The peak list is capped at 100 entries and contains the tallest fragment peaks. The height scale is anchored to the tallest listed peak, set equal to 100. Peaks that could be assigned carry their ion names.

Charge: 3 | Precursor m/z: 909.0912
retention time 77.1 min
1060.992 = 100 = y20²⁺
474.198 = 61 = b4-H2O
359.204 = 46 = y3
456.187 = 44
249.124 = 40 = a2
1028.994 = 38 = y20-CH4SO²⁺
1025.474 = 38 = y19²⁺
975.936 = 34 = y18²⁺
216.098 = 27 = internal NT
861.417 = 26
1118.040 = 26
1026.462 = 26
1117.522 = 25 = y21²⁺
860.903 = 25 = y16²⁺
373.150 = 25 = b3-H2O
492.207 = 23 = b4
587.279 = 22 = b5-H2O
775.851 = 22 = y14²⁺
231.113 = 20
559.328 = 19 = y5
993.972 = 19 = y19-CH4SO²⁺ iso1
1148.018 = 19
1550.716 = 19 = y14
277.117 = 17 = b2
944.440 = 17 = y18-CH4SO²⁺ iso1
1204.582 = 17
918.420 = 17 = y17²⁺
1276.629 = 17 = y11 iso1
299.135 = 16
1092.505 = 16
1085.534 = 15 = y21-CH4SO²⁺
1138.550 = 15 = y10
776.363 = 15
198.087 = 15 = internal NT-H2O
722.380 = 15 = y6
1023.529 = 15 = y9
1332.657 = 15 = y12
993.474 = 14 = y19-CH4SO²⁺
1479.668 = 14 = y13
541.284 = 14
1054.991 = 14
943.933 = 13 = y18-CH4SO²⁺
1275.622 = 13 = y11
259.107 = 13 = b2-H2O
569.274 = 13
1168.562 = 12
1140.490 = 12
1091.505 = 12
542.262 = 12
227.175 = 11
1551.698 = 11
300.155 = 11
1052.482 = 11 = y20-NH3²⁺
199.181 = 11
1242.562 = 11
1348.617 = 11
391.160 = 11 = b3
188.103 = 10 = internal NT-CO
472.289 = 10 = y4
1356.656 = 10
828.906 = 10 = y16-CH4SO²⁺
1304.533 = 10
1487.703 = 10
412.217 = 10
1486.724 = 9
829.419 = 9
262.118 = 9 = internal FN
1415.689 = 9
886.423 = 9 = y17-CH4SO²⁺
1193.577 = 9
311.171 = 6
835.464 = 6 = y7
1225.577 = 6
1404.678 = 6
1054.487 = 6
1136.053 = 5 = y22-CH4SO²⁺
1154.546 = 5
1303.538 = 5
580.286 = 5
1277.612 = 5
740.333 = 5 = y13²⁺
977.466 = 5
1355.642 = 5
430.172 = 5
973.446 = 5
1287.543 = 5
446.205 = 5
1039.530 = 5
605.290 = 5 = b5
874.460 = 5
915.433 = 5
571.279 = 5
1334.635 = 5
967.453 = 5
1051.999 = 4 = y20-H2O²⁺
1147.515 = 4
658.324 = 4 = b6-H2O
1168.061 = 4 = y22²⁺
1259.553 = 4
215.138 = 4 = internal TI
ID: EFNTIAVDDGIAM[+15.9949]GHDGMLYSLPSR
Probability: 0.55
Alternative assignments: EFNTIAVDDGIAMGHDGM[+15.9949]LYSLPSR - 0.45

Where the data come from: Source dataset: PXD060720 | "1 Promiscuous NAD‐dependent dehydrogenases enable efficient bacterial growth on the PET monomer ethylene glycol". The sample material stems from Paracoccus denitrificans SD1. The sample: material: cells. Digested with trypsin. Tandem mass spectra were obtained on Orbitrap Exploris 480 by means of HCD fragmentation.